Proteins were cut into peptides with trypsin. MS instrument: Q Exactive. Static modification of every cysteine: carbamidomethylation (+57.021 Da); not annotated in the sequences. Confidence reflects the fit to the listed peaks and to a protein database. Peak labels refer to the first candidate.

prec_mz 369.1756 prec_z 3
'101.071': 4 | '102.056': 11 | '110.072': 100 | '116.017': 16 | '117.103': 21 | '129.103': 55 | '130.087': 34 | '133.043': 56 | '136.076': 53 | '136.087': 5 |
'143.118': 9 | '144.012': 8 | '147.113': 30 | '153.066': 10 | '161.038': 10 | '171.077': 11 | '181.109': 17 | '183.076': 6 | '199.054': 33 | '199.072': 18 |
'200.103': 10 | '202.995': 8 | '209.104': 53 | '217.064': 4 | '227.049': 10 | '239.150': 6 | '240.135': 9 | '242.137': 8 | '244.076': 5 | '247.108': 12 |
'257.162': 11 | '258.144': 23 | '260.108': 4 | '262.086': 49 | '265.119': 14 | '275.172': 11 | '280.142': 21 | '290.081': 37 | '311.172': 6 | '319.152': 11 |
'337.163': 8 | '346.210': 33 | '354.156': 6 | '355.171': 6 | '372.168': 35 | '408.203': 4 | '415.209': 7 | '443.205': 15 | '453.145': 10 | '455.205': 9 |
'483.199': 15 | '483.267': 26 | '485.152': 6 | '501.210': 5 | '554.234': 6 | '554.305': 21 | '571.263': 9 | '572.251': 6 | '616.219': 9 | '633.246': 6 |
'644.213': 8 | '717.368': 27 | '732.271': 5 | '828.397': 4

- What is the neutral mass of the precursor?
  1104.505 Da, found by subtracting 1.00728 from the m/z and multiplying the difference by 3.

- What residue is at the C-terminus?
  K = lysine.

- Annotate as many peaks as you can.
  Imm-H 110.07, Imm-C(cam) 133.04, y(1)-H2O 129.10, Imm-Y 136.08, int YAH 372.17, y(1)-NH3 130.09, y(3) 346.21, y(1) 147.11, y(6) 717.37, y(4) 483.27, y(2)-NH3 258.14, int AHA 280.14, y(5) 554.31, int YAHA 443.21, Imm-E 102.06, y(2) 275.17, y(2)-H2O 257.16, int CEY 453.15, y(4)++ 242.14, int HAQ 337.16, int EYAH 501.21, b(2) 260.11, y(7)-H2O 828.40, Imm-Q 101.07

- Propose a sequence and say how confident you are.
  VCEYAHAQK (secure)

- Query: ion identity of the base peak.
  Ion Imm-H is the peak at m/z 110.072: the immonium ion of histidine.

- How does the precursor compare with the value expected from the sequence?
  The mass error is +2.5 ppm, as the calculated m/z is 369.1747.